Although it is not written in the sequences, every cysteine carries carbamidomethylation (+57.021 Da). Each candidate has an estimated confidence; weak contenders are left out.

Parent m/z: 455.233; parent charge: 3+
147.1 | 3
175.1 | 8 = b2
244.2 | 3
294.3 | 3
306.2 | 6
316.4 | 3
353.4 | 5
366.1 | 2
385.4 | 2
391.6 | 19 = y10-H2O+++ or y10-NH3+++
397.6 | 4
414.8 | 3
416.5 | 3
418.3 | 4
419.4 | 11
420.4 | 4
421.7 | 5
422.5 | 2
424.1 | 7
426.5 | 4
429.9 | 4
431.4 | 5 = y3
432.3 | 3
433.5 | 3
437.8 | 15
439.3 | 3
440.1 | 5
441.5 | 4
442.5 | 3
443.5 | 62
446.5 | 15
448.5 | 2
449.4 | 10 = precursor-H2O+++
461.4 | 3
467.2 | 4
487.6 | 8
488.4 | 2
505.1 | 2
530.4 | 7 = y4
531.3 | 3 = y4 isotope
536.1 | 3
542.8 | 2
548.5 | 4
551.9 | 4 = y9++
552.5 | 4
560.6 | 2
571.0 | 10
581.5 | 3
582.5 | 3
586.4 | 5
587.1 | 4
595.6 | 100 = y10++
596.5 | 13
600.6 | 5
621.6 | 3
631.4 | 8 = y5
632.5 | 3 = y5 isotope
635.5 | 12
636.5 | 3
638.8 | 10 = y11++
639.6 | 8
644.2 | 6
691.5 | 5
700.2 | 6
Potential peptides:
1) SSSEDKVTVHFK | 99%
Chemical formula: C59H94N16O21 | Calculated mass: 1362.6779 Da | Explained intensity: 36% | Cleavages seen: 6 of 11 | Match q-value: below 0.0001 | Observed mass: 1362.677 Da

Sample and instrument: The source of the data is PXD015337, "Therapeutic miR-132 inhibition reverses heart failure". This one is from Rattus norvegicus. The protein sample was treated with trypsin for digestion. MS/MS acquired on Orbitrap Fusion Lumos. MS2 resolution: low (0.5 m/z tolerance).